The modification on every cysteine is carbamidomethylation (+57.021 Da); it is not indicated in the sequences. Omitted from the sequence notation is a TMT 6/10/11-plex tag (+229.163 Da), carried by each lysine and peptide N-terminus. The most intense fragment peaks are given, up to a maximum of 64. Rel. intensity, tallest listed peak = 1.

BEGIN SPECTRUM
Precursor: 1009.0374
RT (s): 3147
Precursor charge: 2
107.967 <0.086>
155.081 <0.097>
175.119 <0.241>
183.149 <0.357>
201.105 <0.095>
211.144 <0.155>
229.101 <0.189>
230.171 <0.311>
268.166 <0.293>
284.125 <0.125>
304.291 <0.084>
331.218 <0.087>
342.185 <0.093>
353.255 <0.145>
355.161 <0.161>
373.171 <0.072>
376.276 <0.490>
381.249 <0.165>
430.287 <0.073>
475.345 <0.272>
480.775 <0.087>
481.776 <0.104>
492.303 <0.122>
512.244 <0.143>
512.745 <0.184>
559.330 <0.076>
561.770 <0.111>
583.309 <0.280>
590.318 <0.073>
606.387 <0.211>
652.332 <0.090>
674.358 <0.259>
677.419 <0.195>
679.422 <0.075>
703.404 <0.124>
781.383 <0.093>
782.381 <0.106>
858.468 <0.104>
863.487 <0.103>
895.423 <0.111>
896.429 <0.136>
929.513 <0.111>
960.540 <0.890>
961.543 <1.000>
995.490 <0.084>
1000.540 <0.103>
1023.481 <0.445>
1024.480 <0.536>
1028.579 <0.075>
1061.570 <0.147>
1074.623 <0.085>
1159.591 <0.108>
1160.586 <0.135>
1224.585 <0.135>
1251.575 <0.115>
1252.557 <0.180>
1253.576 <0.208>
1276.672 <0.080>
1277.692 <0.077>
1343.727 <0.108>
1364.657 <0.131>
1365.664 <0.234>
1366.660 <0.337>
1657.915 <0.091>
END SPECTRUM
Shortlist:
  TVEDAIAVLSVAEEADR - fairly high
Modified residues: only the fixed ones; Theoretical neutral mass: 2016.0578 Da; Error: +1.2 ppm; Backbone bonds with an ion: 8 of 16; Organism: Rattus norvegicus; Neutral mass: 2016.060 Da
Assignments:
| m/z | ion |
|---|---|
| 175.119 | y1 |
| 230.171 | intact tag |
| 331.218 | b1 |
| 430.287 | b2 |
| 559.330 | b3 |
| 674.358 | b4 |
| 858.468 | b6 |
| 929.513 | b7 |
| 1000.540 | prec-NH3++ |
| 1028.579 | b8 |
| 1159.591 | y11 |
| 1160.586 | y11 isotope |
| 1343.727 | y13 |

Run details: The specimen is from Rattus norvegicus. Experimental condition: material: adenohypophysis; multiplexed conditions: negative control and GnRH (gonadorelin) treated. The digesting enzyme was trypsin. Acquisition details: instrument Q Exactive HF, fragmentation HCD.